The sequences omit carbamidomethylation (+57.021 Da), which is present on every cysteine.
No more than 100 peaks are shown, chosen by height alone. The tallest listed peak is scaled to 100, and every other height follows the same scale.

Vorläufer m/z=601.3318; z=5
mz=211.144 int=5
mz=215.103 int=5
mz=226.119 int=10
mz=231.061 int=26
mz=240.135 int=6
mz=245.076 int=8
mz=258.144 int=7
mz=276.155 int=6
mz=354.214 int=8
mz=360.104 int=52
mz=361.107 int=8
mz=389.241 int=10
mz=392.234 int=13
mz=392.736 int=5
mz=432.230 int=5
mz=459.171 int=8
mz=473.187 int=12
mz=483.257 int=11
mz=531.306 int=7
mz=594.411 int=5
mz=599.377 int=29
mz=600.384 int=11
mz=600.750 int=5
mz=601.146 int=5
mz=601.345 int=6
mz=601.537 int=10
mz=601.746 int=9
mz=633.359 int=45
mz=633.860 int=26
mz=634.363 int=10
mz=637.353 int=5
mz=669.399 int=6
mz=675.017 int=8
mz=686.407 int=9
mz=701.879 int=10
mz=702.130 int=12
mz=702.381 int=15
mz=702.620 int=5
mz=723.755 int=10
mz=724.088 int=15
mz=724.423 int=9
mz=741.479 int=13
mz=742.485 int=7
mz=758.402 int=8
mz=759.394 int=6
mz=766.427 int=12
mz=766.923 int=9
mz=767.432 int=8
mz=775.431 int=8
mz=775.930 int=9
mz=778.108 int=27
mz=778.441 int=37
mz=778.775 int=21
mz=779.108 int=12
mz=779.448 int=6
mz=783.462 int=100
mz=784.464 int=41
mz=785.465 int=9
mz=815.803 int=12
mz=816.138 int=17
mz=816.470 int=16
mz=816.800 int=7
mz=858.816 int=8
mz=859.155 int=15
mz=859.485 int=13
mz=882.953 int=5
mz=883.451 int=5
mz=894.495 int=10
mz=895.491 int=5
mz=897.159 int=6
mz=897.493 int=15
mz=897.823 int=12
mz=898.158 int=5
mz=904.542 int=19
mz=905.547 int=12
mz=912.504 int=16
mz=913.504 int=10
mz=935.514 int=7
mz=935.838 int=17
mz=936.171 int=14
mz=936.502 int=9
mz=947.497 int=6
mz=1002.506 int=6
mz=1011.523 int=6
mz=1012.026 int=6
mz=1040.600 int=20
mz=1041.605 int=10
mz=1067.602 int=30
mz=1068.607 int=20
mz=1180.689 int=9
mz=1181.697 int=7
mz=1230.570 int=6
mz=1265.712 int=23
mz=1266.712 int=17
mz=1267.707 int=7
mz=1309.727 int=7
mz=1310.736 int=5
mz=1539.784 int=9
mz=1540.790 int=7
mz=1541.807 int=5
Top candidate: VVDDEIYYFRKPIVPQKEPSPLLEK
Assignment confidence: firm
Modifications: none | Monoisotopic mass: 3001.6165 Da | Precursor mass error: +2.0 ppm | Cleavages seen: 14 of 24 | Protein's organism: Homo sapiens | Precursor neutral mass: 3001.623 Da | Stretches of unproven order: V1-D3, F9-V14, P15-Q16, P21-L22, E24-K25
Peak identities: 211.144 [PI internal], 215.103 [VD internal], 226.119 [PQ internal], 231.061 [DD internal], 245.076 [DE internal], 258.144 [y(2)-H2O], 276.155 [y(2)], 354.214 [PQK internal], 360.104 [DDE internal], 361.107 [DDE internal 13C], 389.241 [y(3)], 392.234 [y(7) 2+], 392.736 [y(7) 2+ 13C], 459.171 [VDDE internal], 473.187 [DDEI internal], 483.257 [PQKE internal], 599.377 [y(5)], 600.384 [y(5) 13C], 633.359 [y(11) 2+], 633.860 [y(11) 2+ 13C], 634.363 [y(11) 2+ 13C2], 637.353 [PSPLLE internal], 669.399 [y(17) 3+], 686.407 [y(6)], 723.755 [y(18) 3+], 724.088 [y(18) 3+ 13C], 724.423 [y(18) 3+ 13C2], 778.108 [y(19) 3+], 778.441 [y(19) 3+ 13C], 778.775 [y(19) 3+ 13C2], 779.108 [y(19) 3+ 13C3], 783.462 [y(7)], 784.464 [y(7) 13C], 785.465 [y(7) 13C2], 815.803 [y(20) 3+], 816.138 [y(20) 3+ 13C], 816.470 [y(20) 3+ 13C2], 816.800 [y(20) 3+ 13C3], 858.816 [y(21) 3+], 859.155 [y(21) 3+ 13C], 859.485 [y(21) 3+ 13C2], 894.495 [y(8)-H2O], 895.491 [y(8)-H2O 13C], 897.159 [y(22) 3+], 897.493 [y(22) 3+ 13C], 897.823 [y(22) 3+ 13C2], 898.158 [y(22) 3+ 13C3], 912.504 [y(8)], 913.504 [y(8) 13C], 1040.600 [y(9)], 1041.605 [y(9) 13C], 1265.712 [y(11)], 1266.712 [y(11) 13C], 1267.707 [y(11) 13C2]

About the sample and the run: Sample: Homo sapiens. Sample conditions: strain: U2OS; treatment: untreated; time: 0 h; extract: His10-SUMO-2 conjugate purification (denaturing). The protein sample was treated with trypsin for digestion. The fragments were produced by HCD.